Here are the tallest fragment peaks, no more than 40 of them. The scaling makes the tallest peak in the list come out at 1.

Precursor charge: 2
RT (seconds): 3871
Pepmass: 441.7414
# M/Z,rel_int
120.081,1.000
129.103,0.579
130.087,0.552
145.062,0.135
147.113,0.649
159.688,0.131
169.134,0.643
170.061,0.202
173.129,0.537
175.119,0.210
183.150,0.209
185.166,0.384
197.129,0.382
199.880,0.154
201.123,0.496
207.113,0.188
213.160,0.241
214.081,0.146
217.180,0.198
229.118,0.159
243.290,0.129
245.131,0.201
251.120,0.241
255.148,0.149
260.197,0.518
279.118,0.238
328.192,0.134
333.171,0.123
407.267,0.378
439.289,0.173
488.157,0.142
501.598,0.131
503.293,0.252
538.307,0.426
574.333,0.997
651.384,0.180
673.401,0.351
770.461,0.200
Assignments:
m/z 147.113: y1
m/z 260.197: y2
m/z 407.267: y3
m/z 538.307: y4
m/z 651.384: y5
m/z 145.062: b2
m/z 129.103: y1-18
m/z 130.087: y1-17
m/z 214.081: b3-18
m/z 120.081: imm F
Candidate: GSSLMFLK, 0.99
Chemical formula: C40H67N9O11S
Mass error: +0.2 ppm
Explained intensity: 38%
Cleavages seen: 6 of 7
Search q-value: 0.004
Order taken from the database: G1-S2

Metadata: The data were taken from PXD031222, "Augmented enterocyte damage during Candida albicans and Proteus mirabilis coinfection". Organisms in this study: Candida albicans and Proteus mirabilis HI4320. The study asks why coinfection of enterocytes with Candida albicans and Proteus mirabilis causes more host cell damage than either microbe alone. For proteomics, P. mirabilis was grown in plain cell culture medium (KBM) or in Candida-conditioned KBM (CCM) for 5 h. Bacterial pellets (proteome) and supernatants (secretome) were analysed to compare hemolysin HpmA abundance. Conditions of this sample: strain: HI4320; medium: KBM cell culture medium; treatment: none (unconditioned medium); time: 5 h. Protease for the digest: trypsin. Measurements were performed with Q Exactive HF as the instrument.